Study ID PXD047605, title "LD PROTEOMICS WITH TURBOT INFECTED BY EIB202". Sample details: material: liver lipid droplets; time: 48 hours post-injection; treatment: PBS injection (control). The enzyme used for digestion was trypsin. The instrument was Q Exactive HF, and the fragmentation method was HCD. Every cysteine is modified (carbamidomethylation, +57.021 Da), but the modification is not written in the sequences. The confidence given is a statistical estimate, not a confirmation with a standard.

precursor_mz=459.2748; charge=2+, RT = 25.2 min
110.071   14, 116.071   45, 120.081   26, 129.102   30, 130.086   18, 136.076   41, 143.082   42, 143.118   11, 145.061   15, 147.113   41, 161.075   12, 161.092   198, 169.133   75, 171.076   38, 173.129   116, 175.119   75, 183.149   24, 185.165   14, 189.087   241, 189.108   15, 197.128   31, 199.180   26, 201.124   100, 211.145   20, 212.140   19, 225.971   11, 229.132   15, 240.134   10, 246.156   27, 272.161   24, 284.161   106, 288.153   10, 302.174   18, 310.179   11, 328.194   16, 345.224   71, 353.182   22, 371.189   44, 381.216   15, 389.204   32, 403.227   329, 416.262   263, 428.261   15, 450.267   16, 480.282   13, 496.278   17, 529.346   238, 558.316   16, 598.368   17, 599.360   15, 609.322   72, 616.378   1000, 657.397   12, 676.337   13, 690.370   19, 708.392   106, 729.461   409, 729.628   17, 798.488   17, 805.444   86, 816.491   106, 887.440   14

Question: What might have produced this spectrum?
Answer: {"TSISLAVAR": 0.99}

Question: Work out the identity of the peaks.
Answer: y6 616.378; y7 729.461; y4 416.262; b2 189.087; y5 529.346; a2 161.092; int(SI-CO) 173.129; y8 816.491; b3-H2O 284.161; int(SI) 201.124; y1 175.119; y3 345.224; b4-H2O 371.189; b2-H2O 171.076; b4 389.204; y2 246.156; int(SLA) 272.161; b3 302.174; y6-H2O 598.368; y8-H2O 798.488; y3-NH3 328.194; prec-H2O++ 450.267; y2-NH3 229.132; int(SIS) 288.153
Further peaks fit a co-eluting peptide: LPVEVAYK/2 at m/z 459.77, with y1 147.113; b2 211.145; y2 310.179; y3 381.216; y4 480.282; y5 609.322; y6 708.392; y7 805.444